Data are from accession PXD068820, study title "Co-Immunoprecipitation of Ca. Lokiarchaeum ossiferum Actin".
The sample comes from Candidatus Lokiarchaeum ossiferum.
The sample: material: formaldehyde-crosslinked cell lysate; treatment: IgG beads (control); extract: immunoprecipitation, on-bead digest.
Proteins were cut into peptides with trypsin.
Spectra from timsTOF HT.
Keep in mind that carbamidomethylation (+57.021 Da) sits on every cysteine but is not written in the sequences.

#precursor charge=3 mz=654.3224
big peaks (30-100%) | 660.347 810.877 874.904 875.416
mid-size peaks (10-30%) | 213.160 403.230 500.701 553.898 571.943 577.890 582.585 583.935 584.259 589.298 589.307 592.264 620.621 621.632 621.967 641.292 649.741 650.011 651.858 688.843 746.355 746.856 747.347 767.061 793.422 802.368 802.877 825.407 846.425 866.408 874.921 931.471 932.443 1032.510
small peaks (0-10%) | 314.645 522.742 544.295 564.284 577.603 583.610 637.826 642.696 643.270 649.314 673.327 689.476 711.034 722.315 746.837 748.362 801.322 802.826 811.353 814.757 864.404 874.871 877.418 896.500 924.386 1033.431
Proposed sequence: VLQEDTDKWWAWIDR
Certainty: very high, 99%
Mods: none; Calculated monoisotopic mass: 1959.9479 Da; Precursor error: -1.3 ppm; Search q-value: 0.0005; Source protein: Pyruvate synthase subunit PorB (NEF87_002422, A0ABY6HTD5); Protein positions: 288-302; Protein's organism: Candidatus Lokiarchaeum; Precursor neutral mass: 1959.945 Da
Identified fragments:
- y3, 403.23
- y4, 589.31
- y5, 660.35
- y6, 846.43
- y7, 1032.51
- y10^2, 688.84
- y11^2, 746.36
- y12^2, 810.88
- y13^2, 874.90
- y13^3, 583.61
- b2, 213.16
- y12-NH3^2, 802.37
- y11^2 M+1, 746.86
- y12-NH3^2 M+1, 802.88